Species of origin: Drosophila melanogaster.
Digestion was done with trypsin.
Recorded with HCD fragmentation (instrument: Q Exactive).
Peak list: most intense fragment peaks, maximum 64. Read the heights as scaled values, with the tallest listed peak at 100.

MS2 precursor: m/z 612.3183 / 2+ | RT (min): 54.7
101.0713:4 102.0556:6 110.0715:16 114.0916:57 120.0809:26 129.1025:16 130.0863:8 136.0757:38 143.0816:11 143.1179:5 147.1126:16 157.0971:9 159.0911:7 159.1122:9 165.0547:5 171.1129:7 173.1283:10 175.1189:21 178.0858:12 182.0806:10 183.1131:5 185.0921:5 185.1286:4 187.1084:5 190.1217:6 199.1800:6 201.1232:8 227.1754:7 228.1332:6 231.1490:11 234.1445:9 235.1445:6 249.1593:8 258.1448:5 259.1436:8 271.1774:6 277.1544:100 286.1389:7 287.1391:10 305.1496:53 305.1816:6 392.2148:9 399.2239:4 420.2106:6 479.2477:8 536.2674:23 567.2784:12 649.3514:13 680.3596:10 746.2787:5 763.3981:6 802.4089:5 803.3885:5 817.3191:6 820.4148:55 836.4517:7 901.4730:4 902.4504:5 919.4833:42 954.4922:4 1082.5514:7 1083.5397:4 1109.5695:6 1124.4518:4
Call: [Acetyl]-VYVGNLGSSASK
Confidence: 80%
Ion assignments: y1 +K (147.1126) | y2 +S (234.1445) | y3 +A (305.1816) | y4 +S (392.2148) | y5 +S (479.2477) | y6 +G (536.2674) | y7 +L (649.3514) | y8 +N (763.3981) | y9 +G (820.4148) | y10 +V (919.4833) | y11 +Y (1082.5514) | b2 +[Acetyl]-VY (305.1496) | y1-H2O (129.1025) | y1-NH3 (130.0863) | y9-H2O (802.4089) | y9-NH3 (803.3885) | y10-H2O (901.4730) | y10-NH3 (902.4504) | b2-H2O (287.1391) | a1 (114.0916) | a2 (277.1544) | int LG-CO (143.1179) | int VG (157.0971) | int LG (171.1129) | int NL (228.1332) | int LGS (258.1448) | Y immonium (136.0757)